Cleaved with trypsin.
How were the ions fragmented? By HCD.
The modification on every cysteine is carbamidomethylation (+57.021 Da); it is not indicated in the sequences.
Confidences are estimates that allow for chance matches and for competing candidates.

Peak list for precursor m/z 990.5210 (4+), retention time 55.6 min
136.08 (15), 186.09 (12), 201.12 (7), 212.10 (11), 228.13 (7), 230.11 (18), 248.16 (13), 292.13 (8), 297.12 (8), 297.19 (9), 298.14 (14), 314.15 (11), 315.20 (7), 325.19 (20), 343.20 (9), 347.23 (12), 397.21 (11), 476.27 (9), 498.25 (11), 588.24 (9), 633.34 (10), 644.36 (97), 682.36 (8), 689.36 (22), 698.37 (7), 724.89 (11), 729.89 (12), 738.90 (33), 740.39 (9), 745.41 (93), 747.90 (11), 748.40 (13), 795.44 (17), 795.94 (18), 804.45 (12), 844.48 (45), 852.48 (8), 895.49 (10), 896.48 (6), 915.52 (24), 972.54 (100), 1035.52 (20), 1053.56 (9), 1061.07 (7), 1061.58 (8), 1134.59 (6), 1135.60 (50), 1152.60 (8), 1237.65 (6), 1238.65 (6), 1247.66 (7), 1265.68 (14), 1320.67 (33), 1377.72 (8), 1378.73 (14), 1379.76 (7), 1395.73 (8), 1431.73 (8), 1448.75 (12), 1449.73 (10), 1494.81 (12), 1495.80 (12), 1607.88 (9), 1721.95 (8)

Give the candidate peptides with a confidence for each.
- GATIPYHPSLSLGTVLLSANQGFSVQGQYGAVTPAEVTK	0.99

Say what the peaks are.
972.54: y10
644.36: y6
745.41: y7
1135.60: y11
844.48: y8
1320.67: y13
738.90: b15-18^2+
915.52: y9
689.36: b14-18^2+
325.19: b4-18
230.11: b3
795.94: b16-18^2+ isotope
795.44: b16-18^2+
136.08: imm Y
298.14: int(PAE)
748.40: b15^2+ isotope
248.16: y2
1495.80: b15 isotope
1494.81: b15
1448.75: y14
186.09: int(AN)
804.45: b16^2+
347.23: y3
498.25: int(PAEVT)
212.10: b3-18
314.15: int(ANQ)
747.90: b15^2+
397.21: int(PAEV)
895.49: b18-18^2+
1607.88: b16
343.20: b4
476.27: y4
292.13: int(QY)
1395.73: b14
1377.72: b14-18
698.37: b14^2+
315.20: a4
201.12: int(SL)
1247.66: b25-17^2+
228.13: int(VQ)
1061.07: b21^2+
1238.65: b12 isotope
1237.65: b12

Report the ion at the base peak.
m/z: 972.54 | Ion: y10 | Description: the last 10 residues (GAVTPAEVTK), charge 1+

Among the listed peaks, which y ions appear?
y2, y3, y4, y6, y7, y8, y9, y10, y11, y13 and y14.

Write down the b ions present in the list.
b3, b4, b12, b14, b15, b16 and b21.